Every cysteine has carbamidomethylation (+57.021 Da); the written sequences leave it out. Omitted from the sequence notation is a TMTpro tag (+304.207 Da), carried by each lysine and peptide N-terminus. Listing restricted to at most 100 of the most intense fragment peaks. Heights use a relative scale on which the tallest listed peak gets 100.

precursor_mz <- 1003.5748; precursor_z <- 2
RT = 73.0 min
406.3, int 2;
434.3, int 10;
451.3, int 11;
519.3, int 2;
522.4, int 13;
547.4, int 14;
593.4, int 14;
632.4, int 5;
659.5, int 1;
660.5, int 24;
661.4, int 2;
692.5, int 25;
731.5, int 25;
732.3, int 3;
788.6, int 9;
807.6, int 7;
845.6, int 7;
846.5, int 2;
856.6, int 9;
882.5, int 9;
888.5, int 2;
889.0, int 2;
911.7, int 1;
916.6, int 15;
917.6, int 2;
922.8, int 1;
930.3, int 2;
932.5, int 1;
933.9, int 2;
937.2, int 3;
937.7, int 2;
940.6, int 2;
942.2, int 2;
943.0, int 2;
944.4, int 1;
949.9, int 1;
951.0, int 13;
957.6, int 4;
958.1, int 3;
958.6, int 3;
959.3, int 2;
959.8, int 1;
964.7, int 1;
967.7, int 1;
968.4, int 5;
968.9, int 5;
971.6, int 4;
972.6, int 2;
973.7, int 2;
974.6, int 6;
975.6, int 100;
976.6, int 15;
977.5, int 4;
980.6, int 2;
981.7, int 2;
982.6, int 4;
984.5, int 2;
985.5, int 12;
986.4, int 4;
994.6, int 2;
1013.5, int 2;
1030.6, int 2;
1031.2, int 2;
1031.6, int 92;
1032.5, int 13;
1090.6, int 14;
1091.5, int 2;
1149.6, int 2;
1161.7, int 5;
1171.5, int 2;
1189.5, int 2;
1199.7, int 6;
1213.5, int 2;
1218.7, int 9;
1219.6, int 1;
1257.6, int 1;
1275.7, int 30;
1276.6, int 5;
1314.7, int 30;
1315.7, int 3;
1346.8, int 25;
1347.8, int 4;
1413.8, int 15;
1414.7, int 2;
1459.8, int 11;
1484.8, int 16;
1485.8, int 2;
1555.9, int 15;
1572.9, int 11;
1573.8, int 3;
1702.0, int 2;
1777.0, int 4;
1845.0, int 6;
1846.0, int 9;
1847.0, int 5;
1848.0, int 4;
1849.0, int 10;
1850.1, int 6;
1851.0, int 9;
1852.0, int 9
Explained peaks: y(1) 451.3, y(2) 522.4, y(3) 593.4, y(4) 692.5, y(5) 807.6, y(7) 975.6, y(8) 1090.6, y(9) 1161.7, y(10) 1218.7, y(11) 1275.7, y(12) 1346.8, y(13) 1459.8, y(14) 1572.9, b(1) 434.3, b(2) 547.4, b(3) 660.5, b(4) 731.5, b(5) 788.6, b(6) 845.6, b(7) 916.6, b(8) 1031.6, b(10) 1199.7, b(11) 1314.7, b(12) 1413.8, b(13) 1484.8, b(14) 1555.9, y(7)-H2O 957.6, b(8)-H2O 1013.5, a(1) 406.3, a(2) 519.3, a(3) 632.4, a(7) 888.5, b(3) M+1 661.4, b(4) M+1 732.3, b(6) M+1 846.5, b(7) M+1 917.6, y(7) M+1 976.6, b(8) M+1 1032.5, y(8) M+1 1091.5, y(10) M+1 1219.6, y(11) M+1 1276.6, b(11) M+1 1315.7, y(12) M+1 1347.8, b(12) M+1 1414.7, b(13) M+1 1485.8, y(14) M+1 1573.8
Top candidate: ELLAGGADPADVAAK
Confidence in the match: firm, 99%
Calculated monoisotopic mass: 2005.1341 Da
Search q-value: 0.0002
Protein match: DUF3151 domain-containing protein (KY5_4255, A0A291QCT4)
Position in protein: 24-38
Organism: Streptomyces formicae

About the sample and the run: Source organism: Streptomyces formicae. The sample: material: whole-cell biomass; medium: SFM agar; time: 5 days growth. The digestion used trypsin. The measurements used Orbitrap Eclipse as the mass spectrometer and CID for fragmentation. Fragment masses are of low resolution, good to about 0.5 m/z.